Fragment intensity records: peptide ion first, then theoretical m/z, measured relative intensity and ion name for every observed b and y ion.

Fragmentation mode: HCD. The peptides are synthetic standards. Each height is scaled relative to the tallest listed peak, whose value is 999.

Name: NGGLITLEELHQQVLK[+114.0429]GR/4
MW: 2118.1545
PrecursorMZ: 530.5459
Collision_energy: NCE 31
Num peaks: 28
172.072 180 b2
175.119 30 y1
229.093 320 b3
232.140 160 y2
237.643 10 y3++
294.185 40 y4++
342.177 280 b4
455.261 70 b5
471.778 20 y7++
474.278 340 y3
521.958 40 y12+++
540.307 310 y8++
555.641 30 y13+++
556.309 110 b6
587.362 370 y4
593.336 20 y14+++
596.849 200 y9++
653.344 100 b12++
661.370 310 y10++
669.393 30 b7
686.431 100 y5
717.373 290 b13++
725.892 999 y11++
782.434 539 y12++
814.489 110 y6
832.958 549 y13++
889.500 60 y14++
942.548 160 y7

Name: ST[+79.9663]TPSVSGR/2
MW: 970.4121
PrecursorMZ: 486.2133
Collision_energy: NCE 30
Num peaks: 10
175.119 30 y1
232.140 10 y2
269.053 20 b2
301.666 310 y6++
319.172 80 y3
352.190 20 y7++
418.241 60 y4
505.273 130 y5
602.326 999 y6
703.373 80 y7

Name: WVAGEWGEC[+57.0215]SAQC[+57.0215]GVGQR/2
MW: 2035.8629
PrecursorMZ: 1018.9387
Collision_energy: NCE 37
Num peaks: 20
175.119 284 y1
286.155 389 b2
303.178 42 y2
357.192 42 b3
360.199 379 y3
414.214 32 b4
459.267 42 y4
516.289 305 y5
543.256 42 b5
676.320 358 y6
786.357 42 b7
804.378 221 y7
875.415 315 y8
962.447 389 y9
1122.478 558 y10
1251.521 200 y11
1308.542 999 y12
1494.621 494 y13
1680.685 116 y15
1751.722 221 y16

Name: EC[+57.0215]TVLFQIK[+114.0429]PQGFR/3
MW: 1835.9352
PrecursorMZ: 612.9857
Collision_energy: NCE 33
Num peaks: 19
175.119 60 y1
290.081 50 b2
302.664 70 y5++
379.209 60 y3
391.128 20 b3
423.733 90 y6++
480.275 20 y7++
507.267 60 y4
544.304 30 y8++
603.281 40 b5
604.320 999 y5
617.838 50 y9++
674.380 40 y10++
750.349 20 b6
846.458 240 y6
959.542 200 y7
1087.601 90 y8
1234.669 50 y9
1347.753 20 y10

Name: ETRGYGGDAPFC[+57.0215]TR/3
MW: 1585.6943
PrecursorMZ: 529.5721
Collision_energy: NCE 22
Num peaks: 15
276.167 10 y2
340.663 999 y5++
376.181 110 y6++
418.680 130 b8++
436.197 90 y3
454.199 170 b9++
502.725 30 b10++
583.266 180 y4
607.283 20 b5
664.305 10 b6
680.318 659 y5
721.326 20 b7
751.356 30 y6
836.353 200 b8
907.390 310 b9

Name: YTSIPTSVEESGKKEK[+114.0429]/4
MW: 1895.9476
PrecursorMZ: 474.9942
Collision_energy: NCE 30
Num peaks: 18
261.156 160 y1
265.118 210 b2
352.150 100 b3
390.198 40 y2
395.725 100 y6++
460.246 130 y7++
465.234 120 b4
478.247 230 y12+++
518.293 120 y3
524.767 539 y8++
574.301 390 y9++
617.817 999 y10++
668.341 330 y11++
703.410 90 y5
716.868 280 y12++
790.442 190 y6
919.484 140 y7
1048.527 100 y8

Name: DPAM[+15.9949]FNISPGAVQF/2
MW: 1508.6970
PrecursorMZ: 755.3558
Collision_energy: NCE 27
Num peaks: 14
166.086 314 y1
284.124 71 b3
294.145 828 y2
393.213 157 y3
431.159 214 b4
578.228 214 b5
618.325 928 y6
692.271 243 b6
705.357 314 y7
805.355 799 b7
892.387 999 b8
1046.461 157 b10
1117.498 542 b11
1216.567 371 b12